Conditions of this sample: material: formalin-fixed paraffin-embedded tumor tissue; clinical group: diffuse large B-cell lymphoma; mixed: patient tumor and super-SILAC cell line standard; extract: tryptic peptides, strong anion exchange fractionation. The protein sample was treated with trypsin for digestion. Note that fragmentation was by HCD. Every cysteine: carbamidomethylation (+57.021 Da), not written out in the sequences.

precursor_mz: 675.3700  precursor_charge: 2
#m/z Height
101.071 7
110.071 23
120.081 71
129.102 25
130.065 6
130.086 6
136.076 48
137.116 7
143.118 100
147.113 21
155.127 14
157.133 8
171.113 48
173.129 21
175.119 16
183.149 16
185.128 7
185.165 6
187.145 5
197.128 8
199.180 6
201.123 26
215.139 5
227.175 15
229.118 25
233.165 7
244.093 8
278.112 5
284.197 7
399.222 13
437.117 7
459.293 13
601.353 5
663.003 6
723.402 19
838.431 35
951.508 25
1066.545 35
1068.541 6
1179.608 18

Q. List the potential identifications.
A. GILDLN(deam)TYNVVK
Confidence: 99%

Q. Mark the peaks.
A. y1-H2O (129.10) | y1-NH3 (130.09) | immonium Y (136.08) | a2 (143.12) | y1 (147.11) | b2 (171.11) | internal IL-CO (199.18) | internal LD-CO (201.12) | internal IL (227.18) | internal LD (229.12) | internal YN (278.11) | b3 (284.20) | b4 (399.22) | y4 (459.29) | y6 (723.40) | y7 (838.43) | y8 (951.51) | y9 (1066.55)